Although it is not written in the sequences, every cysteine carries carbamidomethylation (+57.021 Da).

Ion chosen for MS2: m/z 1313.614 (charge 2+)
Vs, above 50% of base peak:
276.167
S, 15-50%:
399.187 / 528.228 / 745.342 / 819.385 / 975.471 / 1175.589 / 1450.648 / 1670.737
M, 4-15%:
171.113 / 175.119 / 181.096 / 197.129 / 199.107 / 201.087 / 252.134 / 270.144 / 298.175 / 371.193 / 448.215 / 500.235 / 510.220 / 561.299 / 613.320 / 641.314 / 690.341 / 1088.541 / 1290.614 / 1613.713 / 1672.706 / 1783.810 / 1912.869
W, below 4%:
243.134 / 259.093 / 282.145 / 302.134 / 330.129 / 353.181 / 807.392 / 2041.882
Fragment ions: y(1) = 175.119, y(2) = 276.167, y(4) = 448.215, y(5) = 561.299, y(6) = 690.341, y(7) = 819.385, y(9) = 975.471, y(11) = 1175.589, y(12) = 1290.614, y(13) = 1450.648, y(14) = 1613.713, y(15) = 1670.737, y(16) = 1783.810, y(17) = 1912.869, y(18) = 2041.882, b(2)-H2O = 197.129, b(3)-H2O = 298.175, int. LG = 171.113, int. TP-H2O = 181.096, int. TP = 199.107, int. AE = 201.087, int. EL = 243.134, int. PTA-H2O = 252.134, int. EE = 259.093, int. PTA = 270.144, int. TAE = 302.134, int. AEE = 330.129, int. TPTA = 371.193, int. PTAE = 399.187, int. PTAEE = 528.228, int. PTAEEL = 641.314
Top candidate: LTTPTAEELGYCDSIGVEELGDTR [confident]
Molecular formula: C110H176N28O44S | Calculated mass: 2625.2116 Da | Matched intensity: 89% | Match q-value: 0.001 | From protein: T-complex protein 1 subunit theta (LOC118276309, A0A2H1VHH7) | Protein positions: 336-359 | Species: Spodoptera frugiperda | Measured neutral mass: 2625.213 Da | Residues whose order the peaks leave open: L1-A6, S14-I15, G16-V17, G21-D22

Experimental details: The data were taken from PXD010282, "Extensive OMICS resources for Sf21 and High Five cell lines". The study's record names Spodoptera frugiperda and Trichoplusia ni. Sample conditions: strain: Sf21; material: cells; extract: tryptic peptides, high pH reversed-phase prefractionated; method: MaxQuant Andromeda peak list, HCD FTMS. The sample was digested using trypsin. Note that fragments of known charge are reported as if singly charged.